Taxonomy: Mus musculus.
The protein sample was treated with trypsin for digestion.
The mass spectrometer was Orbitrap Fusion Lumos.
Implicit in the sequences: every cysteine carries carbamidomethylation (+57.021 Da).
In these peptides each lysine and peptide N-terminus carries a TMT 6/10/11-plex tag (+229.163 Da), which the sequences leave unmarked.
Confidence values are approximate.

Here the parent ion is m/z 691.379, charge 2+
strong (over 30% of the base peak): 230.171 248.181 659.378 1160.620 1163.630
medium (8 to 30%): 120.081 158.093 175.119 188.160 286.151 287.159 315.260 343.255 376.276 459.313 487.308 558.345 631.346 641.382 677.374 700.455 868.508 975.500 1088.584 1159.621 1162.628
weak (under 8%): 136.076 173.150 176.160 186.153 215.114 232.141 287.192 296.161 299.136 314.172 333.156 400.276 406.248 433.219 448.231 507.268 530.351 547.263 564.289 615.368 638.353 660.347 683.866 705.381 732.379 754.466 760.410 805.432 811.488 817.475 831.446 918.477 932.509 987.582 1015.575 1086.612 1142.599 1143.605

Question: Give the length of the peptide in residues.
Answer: It has 12 residues.

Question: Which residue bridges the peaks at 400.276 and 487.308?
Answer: The gap is 87.032, which matches serine (S), residue mass 87.032.

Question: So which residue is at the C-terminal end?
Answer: The residue is arginine (R).

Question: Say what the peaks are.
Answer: 175.119 = y1 +R | 232.141 = y2 +G | 507.268 = y5 +GFA | 564.289 = y6 +G | 677.374 = y7 +I | 448.231 = y9^2 +AM[Oxidation] | 343.255 = b1 +L | 400.276 = b2 +G | 487.308 = b3 +S | 558.345 = b4 +A | 705.381 = b5 +M[Oxidation] | 932.509 = b8 +IGG | 158.093 = y1-NH3 | 215.114 = y2-NH3 | 286.151 = y3-NH3 | 433.219 = y4-NH3 | 547.263 = y6-NH3 | 660.347 = y7-NH3 | 760.410 = y8-CH4SO | 831.446 = y9-CH4SO | 918.477 = y10-CH4SO | 975.500 = y11-CH4SO | 641.382 = b5-CH4SO | 754.466 = b6-CH4SO | 811.488 = b7-CH4SO | 868.508 = b8-CH4SO | 1015.575 = b9-CH4SO | 1086.612 = b10-CH4SO | 315.260 = a1 | 459.313 = a3 | 530.351 = a4 | 659.378 = p-CH4SO^2 | 333.156 = internal GGFA | 120.081 = immonium F | 230.171 = intact tag

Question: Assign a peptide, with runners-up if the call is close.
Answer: LGSAM[Oxidation]IGGFAGR, probability 0.99